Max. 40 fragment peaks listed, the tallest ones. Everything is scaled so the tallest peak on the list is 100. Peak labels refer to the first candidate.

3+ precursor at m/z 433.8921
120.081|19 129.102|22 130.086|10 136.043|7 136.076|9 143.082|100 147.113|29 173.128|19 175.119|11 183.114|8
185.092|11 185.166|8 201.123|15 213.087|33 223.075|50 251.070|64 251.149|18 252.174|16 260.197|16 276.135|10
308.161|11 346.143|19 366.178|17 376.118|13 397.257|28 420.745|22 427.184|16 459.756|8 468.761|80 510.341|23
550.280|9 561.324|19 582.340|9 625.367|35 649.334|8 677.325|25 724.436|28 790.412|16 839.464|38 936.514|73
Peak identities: 468.761 (y8++); 936.514 (y8); 251.070 (int. SM[Dioxidation]); 223.075 (int. SM[Dioxidation]-CO); 839.464 (y7); 625.367 (y5); 213.087 (int. PD); 147.113 (y1); 724.436 (y6); 397.257 (y3); 677.325 (int. PDVDLH); 510.341 (y4); 129.102 (y1-H2O); 173.128 (a2); 346.143 (b3-H2O); 251.149 (int. LH); 366.178 (int. DLH); 260.197 (y2); 427.184 (int. PDVD); 201.123 (b2); 376.118 (int. M[Dioxidation]PD); 185.092 (int. PD-CO); 130.086 (y1-NH3); 550.280 (y9++); 459.756 (y8-H2O++); 183.114 (b2-H2O)
Suggested sequence: ISM[Dioxidation]PDVDLHLK
Match probability: 0.45
Also possible: ISM[Dioxidation]PDVDLHIK 0.45
The sequence fits with Ile and with Leu.
Neutral mass: 1298.654 Da

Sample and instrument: Sample details: strain: H9c2. Cleaved with trypsin. Spectra were acquired by HCD fragmentation.